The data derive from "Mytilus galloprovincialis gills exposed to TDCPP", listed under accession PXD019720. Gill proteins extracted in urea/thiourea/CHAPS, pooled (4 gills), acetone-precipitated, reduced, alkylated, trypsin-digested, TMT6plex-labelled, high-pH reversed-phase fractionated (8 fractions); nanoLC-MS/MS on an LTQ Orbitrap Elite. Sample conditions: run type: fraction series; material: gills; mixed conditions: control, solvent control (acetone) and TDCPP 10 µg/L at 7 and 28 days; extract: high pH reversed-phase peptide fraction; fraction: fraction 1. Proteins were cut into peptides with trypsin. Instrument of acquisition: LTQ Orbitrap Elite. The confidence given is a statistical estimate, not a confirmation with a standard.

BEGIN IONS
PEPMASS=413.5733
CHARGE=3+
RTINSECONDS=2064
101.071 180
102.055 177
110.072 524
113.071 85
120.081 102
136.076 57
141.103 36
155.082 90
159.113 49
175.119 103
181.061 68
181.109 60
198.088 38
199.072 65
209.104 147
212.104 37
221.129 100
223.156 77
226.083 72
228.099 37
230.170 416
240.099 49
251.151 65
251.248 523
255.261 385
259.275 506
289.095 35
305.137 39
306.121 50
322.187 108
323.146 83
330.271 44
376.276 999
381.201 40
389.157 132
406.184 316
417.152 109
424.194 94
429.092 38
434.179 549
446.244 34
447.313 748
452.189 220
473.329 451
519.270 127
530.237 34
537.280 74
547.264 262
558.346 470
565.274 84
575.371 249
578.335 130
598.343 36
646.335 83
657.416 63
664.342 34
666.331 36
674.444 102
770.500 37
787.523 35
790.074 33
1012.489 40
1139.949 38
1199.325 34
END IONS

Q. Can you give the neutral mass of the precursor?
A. Neutral mass = 3 × (m/z − 1.00728) = 1237.698 Da.

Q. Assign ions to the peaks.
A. y1 +K[TMT6plex] at 376.276, y2 +A at 447.313, y3 +Q at 575.371, y4 +V at 674.444, y5 +L at 787.523, b4 at 452.189, b5 +L at 565.274, b6 +V at 664.342, y3-NH3 at 558.346, y4-NH3 at 657.416, y5-NH3 at 770.500, b2-H2O at 226.083, b4-H2O at 434.179, b5-H2O at 547.264, b6-H2O at 646.335, a1 at 102.055, a4 at 424.194, a5 at 537.280, internal AH-CO at 181.109, internal AH at 209.104, internal HL-CO at 223.156, internal HL at 251.151, internal AHL at 322.187, internal NAH at 323.146, Q immonium at 101.071, H immonium at 110.072, tag ion at 230.170

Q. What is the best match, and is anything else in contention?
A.
1) ENAHLVQAK[TMT6plex] - 0.99

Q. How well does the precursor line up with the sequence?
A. theoretical_mz=413.5733; error=-0.1 ppm.

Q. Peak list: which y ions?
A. y1, y2, y3, y4 and y5.